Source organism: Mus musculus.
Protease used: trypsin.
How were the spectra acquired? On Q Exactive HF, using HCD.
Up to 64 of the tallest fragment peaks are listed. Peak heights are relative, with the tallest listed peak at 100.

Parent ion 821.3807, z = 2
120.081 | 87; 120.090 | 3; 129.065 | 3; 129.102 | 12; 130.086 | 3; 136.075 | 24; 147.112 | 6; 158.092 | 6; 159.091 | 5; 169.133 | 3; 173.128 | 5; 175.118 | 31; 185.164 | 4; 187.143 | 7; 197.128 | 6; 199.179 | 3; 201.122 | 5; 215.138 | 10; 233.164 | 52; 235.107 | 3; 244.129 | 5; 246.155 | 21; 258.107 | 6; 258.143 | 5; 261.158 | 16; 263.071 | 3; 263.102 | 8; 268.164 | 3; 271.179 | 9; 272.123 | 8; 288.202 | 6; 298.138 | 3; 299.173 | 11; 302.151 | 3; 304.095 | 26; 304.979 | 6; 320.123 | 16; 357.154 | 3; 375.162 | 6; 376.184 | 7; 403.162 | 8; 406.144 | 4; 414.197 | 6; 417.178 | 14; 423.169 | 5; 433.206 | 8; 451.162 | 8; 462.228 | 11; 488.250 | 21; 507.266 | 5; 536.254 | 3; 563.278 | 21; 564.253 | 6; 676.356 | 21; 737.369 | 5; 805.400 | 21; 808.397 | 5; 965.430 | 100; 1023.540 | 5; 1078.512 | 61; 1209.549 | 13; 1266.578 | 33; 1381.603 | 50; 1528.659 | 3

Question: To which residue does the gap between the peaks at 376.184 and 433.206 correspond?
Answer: The peaks are 57.022 apart, matching glycine (G) with residue mass 57.021.

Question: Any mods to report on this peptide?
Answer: Yes. The peptide carries the following: carbamidomethylation on C7.

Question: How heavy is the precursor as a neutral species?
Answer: 1640.747 Da, found by subtracting 1.00728 from the m/z and multiplying the difference by 2.

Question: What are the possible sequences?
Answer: LFDGMIC(cam)ELTSEAR (confidence 0.99)

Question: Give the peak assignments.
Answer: 120.081 imm. F, 158.092 y1-NH3, 175.118 y1, 187.143 internal LT-CO, 197.128 internal LT-H2O, 215.138 internal LT, 233.164 a2, 235.107 internal FD-CO, 246.155 y2, 261.158 b2, 263.102 internal FD, 302.151 internal GMI, 304.095 internal DGM, 320.123 internal FDG, 376.184 b3, 403.162 internal IC(cam)E, 417.178 internal DGMI, 433.206 b4, 451.162 internal FDGM, 462.228 y4, 536.254 a5, 563.278 y5, 564.253 b5, 676.356 y6, 805.400 y7, 965.430 y8, 1078.512 y9, 1209.549 y10, 1266.578 y11, 1381.603 y12, 1528.659 y13